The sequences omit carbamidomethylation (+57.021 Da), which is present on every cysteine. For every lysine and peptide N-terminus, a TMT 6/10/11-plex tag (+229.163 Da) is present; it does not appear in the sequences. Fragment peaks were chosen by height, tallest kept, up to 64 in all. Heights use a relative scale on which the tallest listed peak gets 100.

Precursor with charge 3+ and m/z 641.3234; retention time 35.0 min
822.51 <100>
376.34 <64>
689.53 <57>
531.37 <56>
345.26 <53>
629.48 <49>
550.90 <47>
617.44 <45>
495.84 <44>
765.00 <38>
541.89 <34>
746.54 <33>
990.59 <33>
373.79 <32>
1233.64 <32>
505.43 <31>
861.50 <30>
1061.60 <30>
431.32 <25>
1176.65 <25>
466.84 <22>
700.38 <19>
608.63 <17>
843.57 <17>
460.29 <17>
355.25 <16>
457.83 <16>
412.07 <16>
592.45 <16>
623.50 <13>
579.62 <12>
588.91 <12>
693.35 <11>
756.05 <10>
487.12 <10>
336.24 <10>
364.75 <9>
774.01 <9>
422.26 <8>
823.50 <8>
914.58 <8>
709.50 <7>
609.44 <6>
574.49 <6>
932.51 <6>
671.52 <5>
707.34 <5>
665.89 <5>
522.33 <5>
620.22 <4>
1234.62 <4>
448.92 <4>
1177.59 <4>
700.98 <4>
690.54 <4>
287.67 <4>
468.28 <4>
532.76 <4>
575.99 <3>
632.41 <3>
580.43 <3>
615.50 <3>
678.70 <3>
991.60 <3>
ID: EGYNEPAADGPSEK
How sure: 99%
Calculated mass: 1920.9471 Da
Mass error: +0.7 ppm
Cleavages seen: 10 of 13
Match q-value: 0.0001
Protein: E3 ubiquitin-protein ligase UBR3 (UBR3, Q6ZT12)
Position in protein: 223-236
Species: Homo sapiens
Neutral mass: 1920.948 Da
Annotation:
b5	822.51
y1	376.34
y4	689.53
b8^2+	531.37
y4^2+	345.26
y9^2+	550.90
b10^2+	617.44
b7^2+	495.84
b13-18^2+	765.00
y5	746.54
b7	990.59
y5^2+	373.79
b10	1233.64
y2	505.43
y6	861.50
b8	1061.60
y6^2+	431.32
b9	1176.65
y7^2+	466.84
b12-18^2+	700.38
b10-18^2+	608.63
y6-18	843.57
b6^2+	460.29
y7-18^2+	457.83
y3	592.45
b9^2+	588.91
b4	693.35
b7-18^2+	487.12
b5 isotope	823.50
y7-18	914.58
b12^2+	709.50
y3-18	574.49
y7	932.51
y4-18	671.52
b11^2+	665.89
b8-18^2+	522.33
b10 isotope	1234.62
b9 isotope	1177.59
y4 isotope	690.54
y10^2+	615.50
b7 isotope	991.60

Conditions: The sample was taken from Homo sapiens. The sample: run type: fraction series; strain: Jurkat; material: cells; health: T-cell acute lymphoblastic leukemia cell line; time: 4 hours; tmt channels: vehicle (DMSO) x3, ALV1 1 µM, ALV2 1 µM; fraction: 19. The protease used was trypsin. The fragmentation method was CID, and the measurements were made on Orbitrap Fusion Lumos. Fragment m/z values are accurate only to about 0.5.